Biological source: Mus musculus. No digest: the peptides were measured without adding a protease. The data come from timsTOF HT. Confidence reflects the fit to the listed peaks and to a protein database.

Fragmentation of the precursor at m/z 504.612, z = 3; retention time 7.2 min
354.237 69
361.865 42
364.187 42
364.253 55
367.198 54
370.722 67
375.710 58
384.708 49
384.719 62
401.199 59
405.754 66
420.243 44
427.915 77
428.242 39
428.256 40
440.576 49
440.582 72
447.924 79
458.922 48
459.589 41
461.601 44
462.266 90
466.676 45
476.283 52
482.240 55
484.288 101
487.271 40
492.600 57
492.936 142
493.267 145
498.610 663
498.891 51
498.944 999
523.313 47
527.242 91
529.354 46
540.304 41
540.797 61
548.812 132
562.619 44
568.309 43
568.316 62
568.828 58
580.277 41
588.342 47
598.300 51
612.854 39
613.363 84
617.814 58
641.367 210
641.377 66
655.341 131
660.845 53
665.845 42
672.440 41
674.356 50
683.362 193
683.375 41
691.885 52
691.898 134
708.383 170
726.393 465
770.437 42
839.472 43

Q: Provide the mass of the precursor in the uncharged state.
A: Using (m/z − 1.00728) × 3, the mass is 1510.814 Da.

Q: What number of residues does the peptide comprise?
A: Residues: 12.

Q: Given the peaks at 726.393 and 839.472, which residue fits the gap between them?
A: They sit 113.079 apart, and that matches leucine or isoleucine (L/I) (residue mass 113.084).

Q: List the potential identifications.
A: ETGKEKLPRYYK, 99%

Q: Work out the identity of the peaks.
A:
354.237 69 unknown
361.865 42 unknown
364.187 42 unknown
364.253 55 unknown
367.198 54 unknown
370.722 67 unknown
375.710 58 unknown
384.708 49 unknown
384.719 62 b7-H2O++
401.199 59 unknown
405.754 66 unknown
420.243 44 y6++
427.915 77 y10+++
428.242 39 unknown
428.256 40 unknown
440.576 49 unknown
440.582 72 unknown
447.924 79 unknown
458.922 48 unknown
459.589 41 unknown
461.601 44 unknown
462.266 90 unknown
466.676 45 unknown
476.283 52 unknown
482.240 55 unknown
484.288 101 y7++
487.271 40 unknown
492.600 57 unknown
492.936 142 unknown
493.267 145 unknown
498.610 663 precursor-H2O+++
498.891 51 unknown
498.944 999 precursor-NH3+++
523.313 47 unknown
527.242 91 b5-H2O+
529.354 46 unknown
540.304 41 y8-NH3++
540.797 61 unknown
548.812 132 y8++
562.619 44 unknown
568.309 43 unknown
568.316 62 unknown
568.828 58 unknown
580.277 41 unknown
588.342 47 unknown
598.300 51 unknown
612.854 39 y9++
613.363 84 unknown
617.814 58 unknown
641.367 210 y10++
641.377 66 unknown
655.341 131 b6-H2O+
660.845 53 unknown
665.845 42 unknown
672.440 41 unknown
674.356 50 b11-H2O++
683.362 193 b11++
683.375 41 y11-NH3++
691.885 52 unknown
691.898 134 y11++
708.383 170 unknown
726.393 465 y5+
770.437 42 unknown
839.472 43 y6+